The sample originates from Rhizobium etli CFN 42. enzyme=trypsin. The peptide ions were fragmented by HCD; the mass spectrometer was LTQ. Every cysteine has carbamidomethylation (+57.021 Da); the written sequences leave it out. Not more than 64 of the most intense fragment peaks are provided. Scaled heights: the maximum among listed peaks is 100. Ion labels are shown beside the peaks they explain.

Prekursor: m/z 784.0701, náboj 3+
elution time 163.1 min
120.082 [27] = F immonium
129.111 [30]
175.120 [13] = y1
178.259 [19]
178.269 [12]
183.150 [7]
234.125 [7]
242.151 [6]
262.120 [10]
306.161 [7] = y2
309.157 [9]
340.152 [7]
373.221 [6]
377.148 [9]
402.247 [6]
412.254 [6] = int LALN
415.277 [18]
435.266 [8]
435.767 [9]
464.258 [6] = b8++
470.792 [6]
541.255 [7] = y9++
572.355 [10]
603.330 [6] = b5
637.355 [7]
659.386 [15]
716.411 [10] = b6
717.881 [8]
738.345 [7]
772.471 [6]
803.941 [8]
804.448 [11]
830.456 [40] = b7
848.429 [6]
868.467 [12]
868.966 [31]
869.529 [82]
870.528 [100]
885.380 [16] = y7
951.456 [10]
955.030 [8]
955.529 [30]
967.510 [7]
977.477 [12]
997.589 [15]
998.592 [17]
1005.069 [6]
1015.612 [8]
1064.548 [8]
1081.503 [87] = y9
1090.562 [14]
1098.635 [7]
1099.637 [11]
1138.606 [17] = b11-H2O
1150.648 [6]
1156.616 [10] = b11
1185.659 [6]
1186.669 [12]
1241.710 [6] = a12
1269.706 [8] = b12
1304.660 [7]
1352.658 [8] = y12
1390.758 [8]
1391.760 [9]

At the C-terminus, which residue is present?
Arginine, written R.

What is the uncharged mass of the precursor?
From (m/z − 1.00728) × 3 we get 2349.188 Da.

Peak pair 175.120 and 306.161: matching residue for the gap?
Gap of 131.041 observed, consistent with residue mass 131.040 for methionine (M).

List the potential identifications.
RDFLALNPAGTLPVYVDDSMR (0.99)

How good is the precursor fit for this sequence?
The error is +4.1 ppm, given a calculated m/z of 784.0668.

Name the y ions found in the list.
y1, y2, y7, y9 and y12.